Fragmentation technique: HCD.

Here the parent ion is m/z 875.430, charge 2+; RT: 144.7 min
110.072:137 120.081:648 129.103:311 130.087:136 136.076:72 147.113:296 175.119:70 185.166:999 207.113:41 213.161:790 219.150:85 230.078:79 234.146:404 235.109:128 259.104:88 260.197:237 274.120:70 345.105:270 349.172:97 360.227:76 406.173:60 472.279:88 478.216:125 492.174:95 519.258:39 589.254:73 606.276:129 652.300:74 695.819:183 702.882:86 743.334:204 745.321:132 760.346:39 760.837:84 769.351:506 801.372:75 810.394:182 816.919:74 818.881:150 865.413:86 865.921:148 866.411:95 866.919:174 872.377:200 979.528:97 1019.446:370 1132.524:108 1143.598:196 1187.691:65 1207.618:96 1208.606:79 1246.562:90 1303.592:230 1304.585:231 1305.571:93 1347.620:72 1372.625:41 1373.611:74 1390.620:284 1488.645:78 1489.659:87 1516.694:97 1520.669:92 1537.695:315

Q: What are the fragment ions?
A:
ion	m/z
y1 +K	147.113
y2 +S	234.146
y3 +D	349.172
y4 +E	478.216
y5 +Q	606.276
y6 +H	743.334
y7 +Q[Deamidated]	872.377
y8 +F	1019.446
y9 +L	1132.524
y10 +N	1246.562
y11 +G	1303.592
y11 2+	652.300
y12 +S	1390.620
y12 2+	695.819
y13 +F	1537.695
y13 2+	769.351
y14 2+ +V	818.881
b2 +IV	213.161
b3 +F	360.227
b13	1516.694
y1-H2O	129.103
y1-NH3	130.087
y5-NH3	589.254
y12-H2O	1372.625
y12-NH3	1373.611
y13-NH3	1520.669
y13-H2O 2+	760.346
y13-NH3 2+	760.837
a2	185.166
prec-H2O 2+	866.411
prec-NH3 2+	866.919
int(FS-CO)	207.113
int(FS)	235.109
int(SGN)	259.104
int(FSGN)	406.173
imm(H)	110.072
imm(F)	120.081
y11 iso1	1304.585

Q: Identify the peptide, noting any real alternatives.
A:
  IVFSGNLFQ[Deamidated]HQEDSK	99%
Likely co-fragmented peptide: DNDFIYHDRVPDLK [z=2] - b2 230.078, y2 260.197, b3 345.105, y4 472.279, b4 492.174, y8 979.528